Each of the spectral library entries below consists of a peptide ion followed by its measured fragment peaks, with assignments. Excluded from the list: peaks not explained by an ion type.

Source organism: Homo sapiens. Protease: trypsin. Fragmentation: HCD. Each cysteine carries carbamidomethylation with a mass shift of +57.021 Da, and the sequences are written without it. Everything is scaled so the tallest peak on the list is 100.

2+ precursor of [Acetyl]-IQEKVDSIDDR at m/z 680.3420
mz 290.145 intensity 100 y2
mz 175.119 intensity 76 y1
mz 101.071 intensity 65 imm. Q
mz 819.383 intensity 65 y7
mz 720.314 intensity 52 y6
mz 128.107 intensity 49 a1
mz 284.160 intensity 47 b2
mz 605.289 intensity 42 y5
mz 156.102 intensity 39 b1
mz 258.109 intensity 33 internal QE
mz 1076.520 intensity 32 y9
mz 947.478 intensity 28 y8
mz 240.134 intensity 26 internal EK-18
mz 240.099 intensity 18 internal QE-18
mz 102.055 intensity 17 imm. E
mz 258.145 intensity 14 internal EK
mz 273.119 intensity 12 y2-17
mz 230.113 intensity 12 internal QE-28
mz 474.241 intensity 9 y8^2
mz 593.786 intensity 9 y10-18^2
mz 158.092 intensity 8 y1-17
mz 413.203 intensity 8 b3
mz 671.830 intensity 8 parent-17^2
mz 405.176 intensity 6 y3
mz 343.198 intensity 4 internal KVD
mz 1204.568 intensity 4 y10
Confidence: 99%

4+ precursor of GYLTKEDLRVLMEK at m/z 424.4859
mz 193.098 intensity 100 a2
mz 136.076 intensity 95 imm. Y
mz 444.772 intensity 56 y7^2
mz 129.103 intensity 53 y1-18
mz 147.113 intensity 28 y1
mz 630.854 intensity 25 y10^2
mz 681.381 intensity 21 y11^2
mz 566.807 intensity 20 y9^2
mz 130.087 intensity 19 y1-17
mz 492.282 intensity 16 y12^3
mz 187.145 intensity 16 internal LT-28
mz 221.093 intensity 12 b2
mz 454.589 intensity 12 y11^3
mz 258.146 intensity 9 y2-18
mz 102.056 intensity 8 imm. E
mz 474.221 intensity 7 internal TKED
mz 215.140 intensity 7 internal LT
mz 230.150 intensity 6 internal TK
mz 104.053 intensity 5 imm. M
mz 276.156 intensity 5 y2
mz 1003.549 intensity 4 y8
mz 502.283 intensity 4 y8^2
mz 373.171 intensity 4 internal KED
mz 1132.585 intensity 4 y9
mz 558.302 intensity 4 y9-17^2
mz 407.196 intensity 3 y3
mz 622.341 intensity 3 y10-17^2
mz 557.800 intensity 3 y9-18^2
mz 1114.588 intensity 2 y9-18
mz 130.066 intensity 2 y2-17^2
mz 672.372 intensity 2 y11-18^2
mz 588.315 intensity 2 b10^2
mz 482.345 intensity 1 internal LRVL
Confidence: 99%

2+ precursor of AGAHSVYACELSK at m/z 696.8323
mz 234.145 intensity 100 y2
mz 110.071 intensity 80 imm. H
mz 1056.503 intensity 78 y9
mz 129.102 intensity 77 y1-18
mz 309.167 intensity 65 a4
mz 147.113 intensity 59 y1
mz 870.402 intensity 56 y7
mz 337.162 intensity 54 b4
mz 424.194 intensity 54 b5
mz 505.252 intensity 46 b6-18
mz 1046.437 intensity 44 b10
mz 523.263 intensity 41 b6
mz 757.363 intensity 38 b8
mz 130.086 intensity 36 y1-17
mz 406.183 intensity 36 b5-18
mz 707.339 intensity 36 y6
mz 686.325 intensity 36 b7
mz 347.229 intensity 34 y3
mz 136.076 intensity 34 imm. Y
mz 597.285 intensity 32 y10^2
mz 917.394 intensity 27 b9
mz 969.472 intensity 26 y8
mz 290.080 intensity 26 internal CE
mz 636.302 intensity 23 y5
mz 216.134 intensity 23 y2-18
mz 225.098 intensity 23 internal HS
mz 476.271 intensity 22 y4
mz 495.268 intensity 21 a6
mz 588.281 intensity 21 y10-18^2
mz 361.118 intensity 19 internal ACE
mz 403.163 intensity 17 internal CEL
mz 181.108 intensity 14 internal AH-28
mz 396.199 intensity 14 a5
mz 133.043 intensity 14 imm. C(cam)
mz 524.182 intensity 14 internal YACE
mz 209.104 intensity 12 internal AH
mz 421.209 intensity 10 internal SVYA
mz 687.828 intensity 10 parent-18^2
mz 266.126 intensity 10 internal GAH
mz 658.331 intensity 9 a7
mz 739.349 intensity 9 b8-18
Confidence: 99%

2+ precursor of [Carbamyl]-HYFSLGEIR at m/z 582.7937
mz 821.452 intensity 100 y7
mz 674.383 intensity 96 y6
mz 984.515 intensity 92 y8
mz 181.072 intensity 59 b1
mz 288.203 intensity 57 y2
mz 153.077 intensity 52 a1
mz 175.119 intensity 36 y1
mz 136.076 intensity 23 imm. Y
mz 344.135 intensity 23 b2
mz 587.352 intensity 21 y5
mz 474.267 intensity 20 y4
mz 271.177 intensity 12 y2-17
mz 430.187 intensity 11 b7-18^2
mz 457.239 intensity 9 y4-17
mz 120.081 intensity 8 imm. F
mz 387.188 intensity 8 internal SLGE
mz 158.093 intensity 8 y1-17
mz 300.155 intensity 7 internal LGE
mz 804.425 intensity 6 y7-17
mz 967.496 intensity 6 y8-17
mz 398.172 intensity 5 internal YFS
mz 656.373 intensity 4 y6-18
mz 201.124 intensity 4 internal SL
mz 657.359 intensity 3 y6-17
mz 803.440 intensity 3 y7-18
mz 966.498 intensity 3 y8-18
mz 400.219 intensity 3 y3-17
Confidence: 99%